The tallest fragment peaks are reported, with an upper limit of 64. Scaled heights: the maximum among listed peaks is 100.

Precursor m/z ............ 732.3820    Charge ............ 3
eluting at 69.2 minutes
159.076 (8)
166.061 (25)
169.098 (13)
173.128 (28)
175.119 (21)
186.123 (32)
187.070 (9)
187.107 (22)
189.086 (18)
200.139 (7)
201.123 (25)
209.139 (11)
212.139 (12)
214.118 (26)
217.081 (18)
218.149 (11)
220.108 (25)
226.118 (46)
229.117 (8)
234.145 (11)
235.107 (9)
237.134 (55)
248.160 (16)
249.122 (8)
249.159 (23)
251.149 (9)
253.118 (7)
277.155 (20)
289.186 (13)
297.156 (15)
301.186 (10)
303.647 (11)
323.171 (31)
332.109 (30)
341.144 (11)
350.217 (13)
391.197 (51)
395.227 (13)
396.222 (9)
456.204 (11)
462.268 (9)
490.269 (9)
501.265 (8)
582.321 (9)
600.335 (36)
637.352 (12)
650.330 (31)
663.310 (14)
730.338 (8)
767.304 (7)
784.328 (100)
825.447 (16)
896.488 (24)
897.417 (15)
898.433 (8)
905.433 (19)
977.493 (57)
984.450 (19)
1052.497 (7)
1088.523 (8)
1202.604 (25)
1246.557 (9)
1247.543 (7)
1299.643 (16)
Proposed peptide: VK(cm)ATAAPAGAPPQPQDLEFTK
Certainty: 35%
Other possibilities: none in contention
Neutral mass: 2194.124 Da
Fragment ions: 226.12: internal-PAG, 248.16: y2, 297.16: internal-APAG, 323.17: internal-PPQ, 341.14: internal-PQD, 395.23: y3, 582.32: b6-H2O, 600.34: b6, 637.35: y5, 650.33: y11²⁺, 663.31: internal-PPQPQD, 730.34: internal-PQDLEF, 825.45: b9, 896.49: b10, 977.49: y8, 1088.52: y9-NH3, 1202.60: y10, 1299.64: y11

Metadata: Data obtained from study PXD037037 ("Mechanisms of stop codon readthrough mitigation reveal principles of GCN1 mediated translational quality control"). Species in the dataset: Caenorhabditis elegans and Homo sapiens. Proteins were digested with trypsin. Which instrument and fragmentation? Q Exactive HF and HCD.